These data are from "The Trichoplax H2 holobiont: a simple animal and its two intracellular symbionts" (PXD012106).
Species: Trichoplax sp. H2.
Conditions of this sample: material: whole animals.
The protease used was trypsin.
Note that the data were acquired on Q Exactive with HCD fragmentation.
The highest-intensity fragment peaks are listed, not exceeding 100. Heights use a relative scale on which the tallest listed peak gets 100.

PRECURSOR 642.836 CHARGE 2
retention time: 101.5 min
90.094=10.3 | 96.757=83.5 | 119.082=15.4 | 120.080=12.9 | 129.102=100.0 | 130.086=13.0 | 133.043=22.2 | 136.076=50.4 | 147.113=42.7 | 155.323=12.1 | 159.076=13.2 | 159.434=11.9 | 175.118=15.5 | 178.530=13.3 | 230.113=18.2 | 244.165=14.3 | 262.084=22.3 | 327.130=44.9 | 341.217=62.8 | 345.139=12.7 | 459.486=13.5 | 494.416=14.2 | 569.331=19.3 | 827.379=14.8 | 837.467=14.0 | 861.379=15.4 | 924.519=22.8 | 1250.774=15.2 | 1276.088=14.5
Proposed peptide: NM[+15.9949]VSSPQIAPPK - very strong
Formula: C55H93N15O18S
Explained intensity: 38%
Bond coverage: 5 of 11
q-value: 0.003
Source protein: Sec16 Sec23-binding domain-containing protein (TRIADDRAFT_64202, B3S631)
Neutral mass: 1283.657 Da
Residues the ladder does not order: N1-M2, S4-A9
Marked peaks:
129.102	y1-H2O
130.086	y1-NH3
147.113	y1
244.165	y2
262.084	b2
341.217	y3
924.519	y9